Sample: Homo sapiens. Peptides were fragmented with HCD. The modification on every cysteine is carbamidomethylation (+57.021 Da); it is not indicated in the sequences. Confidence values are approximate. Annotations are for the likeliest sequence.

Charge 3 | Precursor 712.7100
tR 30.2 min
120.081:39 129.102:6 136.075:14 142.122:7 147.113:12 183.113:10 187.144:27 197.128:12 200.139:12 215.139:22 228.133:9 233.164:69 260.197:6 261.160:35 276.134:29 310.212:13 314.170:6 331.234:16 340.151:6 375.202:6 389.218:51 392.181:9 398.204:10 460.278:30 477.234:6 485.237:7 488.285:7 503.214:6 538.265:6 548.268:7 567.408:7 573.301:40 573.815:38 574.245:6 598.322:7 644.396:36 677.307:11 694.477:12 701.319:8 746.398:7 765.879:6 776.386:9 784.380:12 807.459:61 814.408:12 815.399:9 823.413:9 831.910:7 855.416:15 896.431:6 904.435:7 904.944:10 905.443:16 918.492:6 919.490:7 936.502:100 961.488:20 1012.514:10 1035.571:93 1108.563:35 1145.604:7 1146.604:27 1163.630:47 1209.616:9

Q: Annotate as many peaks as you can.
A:
1108.563  y11
187.144  a2
215.139  b2
961.488  y18^2+
905.443  y17^2+ isotope
855.416  y8
136.075  imm Y
310.212  b3-H2O
814.408  y16-H2O^2+
197.128  b2-H2O
784.380  y7
398.204  y3
904.944  y17^2+
823.413  y16^2+
1209.616  y12
598.322  y5
485.237  y4

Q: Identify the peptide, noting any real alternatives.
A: LTLYDIAHTPGVAADLSHIE
Conf.: fairly high

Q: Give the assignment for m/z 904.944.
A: The identity of the m/z 904.944 peak is y17^2+: the last 17 residues (YDIAHTPGVAADLSHIE), charge 2+.